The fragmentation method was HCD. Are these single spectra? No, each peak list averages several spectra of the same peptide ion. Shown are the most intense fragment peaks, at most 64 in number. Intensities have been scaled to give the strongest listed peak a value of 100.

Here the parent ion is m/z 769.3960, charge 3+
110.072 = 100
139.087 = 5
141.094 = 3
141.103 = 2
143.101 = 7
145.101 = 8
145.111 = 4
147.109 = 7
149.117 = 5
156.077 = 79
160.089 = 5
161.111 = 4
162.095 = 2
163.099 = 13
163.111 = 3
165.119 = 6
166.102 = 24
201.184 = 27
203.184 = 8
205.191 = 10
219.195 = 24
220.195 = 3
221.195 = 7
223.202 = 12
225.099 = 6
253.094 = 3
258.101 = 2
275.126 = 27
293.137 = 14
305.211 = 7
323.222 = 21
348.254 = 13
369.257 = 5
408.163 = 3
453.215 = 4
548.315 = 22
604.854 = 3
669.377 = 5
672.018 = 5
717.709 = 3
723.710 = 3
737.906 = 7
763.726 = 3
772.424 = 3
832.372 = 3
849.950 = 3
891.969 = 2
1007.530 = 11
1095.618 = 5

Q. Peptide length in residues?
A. Residue count: 14.

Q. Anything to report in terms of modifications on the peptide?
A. Yes, this peptide has an iTRAQ 8-plex tag on the N-terminus and an iTRAQ 8-plex tag on K1.

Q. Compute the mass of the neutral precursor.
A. 2305.166 Da, where the mass equals 3 times (m/z − 1.00728).

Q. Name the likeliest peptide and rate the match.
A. (itraq8)-K(itraq8)NEDIEHSHTVDHH (0.99)

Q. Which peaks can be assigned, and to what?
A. 156.077: y1; 293.137: y2; 408.163: y3; 832.372: y7; 369.257: b1²⁺; 1095.618: b4; 548.315: b4²⁺; 604.854: b5²⁺; 669.377: b6²⁺; 737.906: b7²⁺; 849.950: b9²⁺; 1007.530: b12²⁺; 275.126: y2-H2O; 772.424: b8-H2O²⁺; 891.969: b10-NH3²⁺; 763.726: p-NH3³⁺; 225.099: int. HS; 253.094: int. DH; 453.215: int. HTVD; 110.072: Imm-H; 305.211: whole tag

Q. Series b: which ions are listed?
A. b1, b4, b5, b6, b7, b9 and b12.

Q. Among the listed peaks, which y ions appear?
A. y1, y2, y3 and y7.

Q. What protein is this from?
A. Multidrug efflux pump subunit AcrB (acrB, P31224), residues 1036 to 1049.